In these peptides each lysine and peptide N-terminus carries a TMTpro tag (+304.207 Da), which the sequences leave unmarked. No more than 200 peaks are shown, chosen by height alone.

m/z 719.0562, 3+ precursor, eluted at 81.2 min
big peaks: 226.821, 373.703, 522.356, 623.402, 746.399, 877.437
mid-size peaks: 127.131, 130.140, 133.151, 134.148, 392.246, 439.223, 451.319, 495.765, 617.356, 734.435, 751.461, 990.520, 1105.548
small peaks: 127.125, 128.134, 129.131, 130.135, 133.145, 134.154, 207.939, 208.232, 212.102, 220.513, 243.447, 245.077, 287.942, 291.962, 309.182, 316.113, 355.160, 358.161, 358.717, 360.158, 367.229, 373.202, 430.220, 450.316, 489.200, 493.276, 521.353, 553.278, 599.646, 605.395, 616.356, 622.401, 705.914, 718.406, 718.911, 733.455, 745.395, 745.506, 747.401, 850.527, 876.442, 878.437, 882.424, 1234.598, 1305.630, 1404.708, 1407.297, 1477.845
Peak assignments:
127.125 reporter
127.131 reporter
128.134 reporter
129.131 reporter
130.135 reporter
130.140 reporter
133.145 reporter
133.151 reporter
134.148 reporter
134.154 reporter
245.077 int. DE
316.113 int. DEA
355.160 int. PQE
358.161 int. IDE
360.158 int. MID
367.229 y4-H2O²⁺
392.246 b1
451.319 y1
489.200 int. EMID
522.356 y2
605.395 y3-H2O
617.356 b3
623.402 y3
718.406 a4
733.455 y4-H2O
734.435 y4-NH3
746.399 b4
747.401 b4 isotope
751.461 y4
850.527 y5
877.437 b5
878.437 b5 isotope
990.520 b6
1105.548 b7
1234.598 b8
1305.630 b9
1404.708 b10
Candidates, best first: {"SPQEMIDEAVQTAK": 0.99}
Calculated monoisotopic mass: 2154.1488 Da
Precursor mass error: -0.9 ppm
Share of listed intensity explained: 65%
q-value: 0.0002
Measured neutral mass: 2154.147 Da
Order not shown by the fragments: P2-Q3

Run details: Digestion enzyme: trypsin. MS instrument: Orbitrap Fusion Lumos.